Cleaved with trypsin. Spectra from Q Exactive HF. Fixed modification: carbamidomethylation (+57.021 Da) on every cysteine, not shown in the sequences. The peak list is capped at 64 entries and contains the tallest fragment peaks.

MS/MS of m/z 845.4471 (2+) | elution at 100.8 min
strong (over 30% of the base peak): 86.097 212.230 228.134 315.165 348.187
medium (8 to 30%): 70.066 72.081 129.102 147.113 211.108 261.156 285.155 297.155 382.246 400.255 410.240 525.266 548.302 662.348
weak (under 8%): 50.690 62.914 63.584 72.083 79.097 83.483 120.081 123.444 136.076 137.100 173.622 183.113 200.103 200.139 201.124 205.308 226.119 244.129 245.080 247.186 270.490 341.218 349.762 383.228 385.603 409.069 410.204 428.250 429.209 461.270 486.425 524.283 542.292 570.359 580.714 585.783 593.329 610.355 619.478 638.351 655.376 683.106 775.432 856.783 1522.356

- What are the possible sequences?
  LNSLNLEMINSLSNK
Match confidence: 99%
Also possible: none close

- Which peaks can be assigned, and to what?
  147.113 -> y1, 261.156 -> y2, 348.187 -> y3, 461.270 -> y4, 548.302 -> y5, 662.348 -> y6, 775.432 -> y7, 228.134 -> b2, 315.165 -> b3, 428.250 -> b4, 542.292 -> b5, 655.376 -> b6, 129.102 -> y1-H2O, 244.129 -> y2-NH3, 211.108 -> b2-NH3, 297.155 -> b3-H2O, 410.240 -> b4-H2O, 524.283 -> b5-H2O, 525.266 -> b5-NH3, 638.351 -> b6-NH3, 200.139 -> a2, 400.255 -> a4, 183.113 -> internal-SL-H2O, 201.124 -> internal-SL, 341.218 -> internal-LNL, 429.209 -> internal-NSLN, 86.097 -> imm L/I

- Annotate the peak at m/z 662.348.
  m/z 662.348 is labelled y6, which refers to the last 6 residues (NSLSNK), charge 1+.

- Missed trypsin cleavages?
  No.